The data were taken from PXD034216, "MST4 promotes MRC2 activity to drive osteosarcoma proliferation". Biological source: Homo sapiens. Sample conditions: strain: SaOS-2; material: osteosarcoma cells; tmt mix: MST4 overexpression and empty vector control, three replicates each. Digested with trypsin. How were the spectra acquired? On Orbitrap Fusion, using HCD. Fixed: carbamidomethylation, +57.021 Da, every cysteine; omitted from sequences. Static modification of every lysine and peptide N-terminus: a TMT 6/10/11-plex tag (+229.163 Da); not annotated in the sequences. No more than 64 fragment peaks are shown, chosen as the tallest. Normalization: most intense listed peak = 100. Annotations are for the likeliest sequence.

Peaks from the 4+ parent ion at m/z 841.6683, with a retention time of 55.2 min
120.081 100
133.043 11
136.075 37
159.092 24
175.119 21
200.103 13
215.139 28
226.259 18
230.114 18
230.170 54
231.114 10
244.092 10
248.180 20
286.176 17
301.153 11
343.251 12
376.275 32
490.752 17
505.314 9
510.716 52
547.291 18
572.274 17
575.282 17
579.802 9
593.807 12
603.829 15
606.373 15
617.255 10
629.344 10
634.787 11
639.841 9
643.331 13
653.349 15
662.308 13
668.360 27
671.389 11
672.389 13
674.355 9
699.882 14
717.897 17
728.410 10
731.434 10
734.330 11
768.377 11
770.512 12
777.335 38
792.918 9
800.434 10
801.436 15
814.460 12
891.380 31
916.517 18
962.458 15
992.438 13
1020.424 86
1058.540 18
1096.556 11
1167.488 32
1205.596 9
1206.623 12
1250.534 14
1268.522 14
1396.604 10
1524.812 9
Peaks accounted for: {"230.170": "intact tag", "376.275": "y1", "668.360": "b9(2+)", "547.291": "b7(2+)", "490.752": "b6(2+)", "717.897": "b10(2+)", "603.829": "b8(2+)", "606.373": "y3", "133.043": "imm. C(cam)", "505.314": "y2"}
Top candidate: EQELHNLLEVVSQCCEASSSDITEK 90%
Modified residues: only the fixed ones
Formula: C134[13C]8H233N35[15N]2O52S2
Monoisotopic mass: 3362.6376 Da
Precursor mass error: +1.9 ppm
Intensity explained: 18%
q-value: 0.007
Species: Homo sapiens
Order not shown by the fragments: E1-N6, V11-I22